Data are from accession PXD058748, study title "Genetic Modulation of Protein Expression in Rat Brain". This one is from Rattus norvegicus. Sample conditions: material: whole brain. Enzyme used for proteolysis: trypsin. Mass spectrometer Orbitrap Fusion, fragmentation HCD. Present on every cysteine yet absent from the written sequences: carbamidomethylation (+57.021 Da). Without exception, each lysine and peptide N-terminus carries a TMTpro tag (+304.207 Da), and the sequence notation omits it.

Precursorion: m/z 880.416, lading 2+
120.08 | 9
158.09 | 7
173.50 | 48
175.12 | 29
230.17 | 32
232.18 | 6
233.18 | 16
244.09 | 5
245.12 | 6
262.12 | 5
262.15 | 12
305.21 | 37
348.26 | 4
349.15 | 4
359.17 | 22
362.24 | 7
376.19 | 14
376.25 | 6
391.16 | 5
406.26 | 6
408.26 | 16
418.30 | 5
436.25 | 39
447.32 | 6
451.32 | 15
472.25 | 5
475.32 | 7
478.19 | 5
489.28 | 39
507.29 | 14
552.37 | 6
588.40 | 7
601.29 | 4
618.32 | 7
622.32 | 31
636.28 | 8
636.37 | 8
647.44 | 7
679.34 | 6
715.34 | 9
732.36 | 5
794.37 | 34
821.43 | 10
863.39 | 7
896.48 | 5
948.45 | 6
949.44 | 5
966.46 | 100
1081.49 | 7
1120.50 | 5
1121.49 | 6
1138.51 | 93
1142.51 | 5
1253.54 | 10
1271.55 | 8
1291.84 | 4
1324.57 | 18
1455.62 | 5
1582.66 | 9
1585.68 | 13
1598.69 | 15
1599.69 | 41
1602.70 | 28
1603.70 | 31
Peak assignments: 175.12 -> y1, 262.15 -> y2, 376.19 -> y3, 489.28 -> y4, 618.32 -> y5, 732.36 -> y6, 966.46 -> y8, 1081.49 -> y9, 1138.51 -> y10, 1253.54 -> y11, 1324.57 -> y12, 436.25 -> b1, 507.29 -> b2, 622.32 -> b3, 679.34 -> b4, 794.37 -> b5, 1142.51 -> b8, 1271.55 -> b9, 158.09 -> y1-17, 245.12 -> y2-17, 359.17 -> y3-17, 472.25 -> y4-17, 601.29 -> y5-17, 715.34 -> y6-17, 948.45 -> y8-18, 949.44 -> y8-17, 1120.50 -> y10-18, 1121.49 -> y10-17, 863.39 -> b6-18, 408.26 -> a1, 244.09 -> NE internal, 262.12 -> FN internal, 349.15 -> SFN internal, 391.16 -> FNE internal, 478.19 -> SFNE internal, 120.08 -> Imm-F, 305.21 -> cleaved tag
Candidate sequences:
* MADGDSFNEINSR (99%)
PTMs: only the fixed ones; Protein's organism: Rattus norvegicus; Measured neutral mass: 1758.817 Da